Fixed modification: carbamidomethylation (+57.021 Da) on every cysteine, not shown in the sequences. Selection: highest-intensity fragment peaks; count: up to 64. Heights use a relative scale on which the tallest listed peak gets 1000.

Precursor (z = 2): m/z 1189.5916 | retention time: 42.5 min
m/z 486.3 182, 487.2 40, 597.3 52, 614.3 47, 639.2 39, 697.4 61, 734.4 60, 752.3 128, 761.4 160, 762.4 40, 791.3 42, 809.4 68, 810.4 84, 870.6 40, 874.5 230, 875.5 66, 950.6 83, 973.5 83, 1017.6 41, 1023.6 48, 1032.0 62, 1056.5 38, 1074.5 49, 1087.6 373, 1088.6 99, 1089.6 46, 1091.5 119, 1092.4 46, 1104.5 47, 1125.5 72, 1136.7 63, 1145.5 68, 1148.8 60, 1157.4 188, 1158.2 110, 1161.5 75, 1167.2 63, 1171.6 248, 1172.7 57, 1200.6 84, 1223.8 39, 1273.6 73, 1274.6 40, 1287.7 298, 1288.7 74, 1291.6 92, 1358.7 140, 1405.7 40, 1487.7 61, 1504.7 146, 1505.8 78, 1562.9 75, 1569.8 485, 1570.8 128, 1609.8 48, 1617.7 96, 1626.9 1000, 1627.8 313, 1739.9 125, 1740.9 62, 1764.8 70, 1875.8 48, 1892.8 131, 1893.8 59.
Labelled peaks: {"y15": 1626.9, "y14": 1569.8, "y9": 1087.6, "y15 13C": 1627.8, "y11": 1287.7, "y7": 874.5, "y4": 486.3, "y6": 761.4, "b14": 1504.7, "y12": 1358.7, "b17": 1892.8, "b6": 752.3, "y14 13C": 1570.8, "y16": 1739.9, "b10": 1091.5, "y9 13C": 1088.6, "b15": 1617.7, "b12": 1291.6, "y10": 1200.6, "y17 2+": 950.6, "y8": 973.5, "b14 13C": 1505.8, "b11-NH3": 1161.5, "y11 13C": 1288.7, "b12-H2O": 1273.6, "b16": 1764.8, "b7": 809.4, "y7 13C": 875.5, "y16 13C": 1740.9, "y18 2+": 1032.0, "b14-NH3": 1487.7, "b6-H2O": 734.4, "b17 13C": 1893.8, "y5-NH3": 597.3, "b10-NH3": 1074.5, "b17-NH3": 1875.8, "y15-NH3": 1609.8, "y5": 614.3, "b10 13C": 1092.4, "b7-H2O": 791.3, "b13": 1405.7, "y4 13C": 487.2, "y6 13C": 762.4, "y16 2+": 870.6, "b5": 639.2}
Putative peptide: LSDYCIGPNASINVIM(ox)QPLEK, confident, 99%
Formula: C103H168N26O34S2; Precursor error: +1.2 ppm; Intensity explained: 80%; Cleavages seen: 14 of 20; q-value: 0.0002; Measured neutral mass: 2377.169 Da; Specificity: one end was not made by the enzyme

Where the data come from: Sample details: run type: standard; material: synthetic tryptic peptide pool. Recorded with CID fragmentation (instrument: Orbitrap Fusion ETD). Fragment tolerance: 0.5 m/z. No biological sample was used; the peptides were synthesised.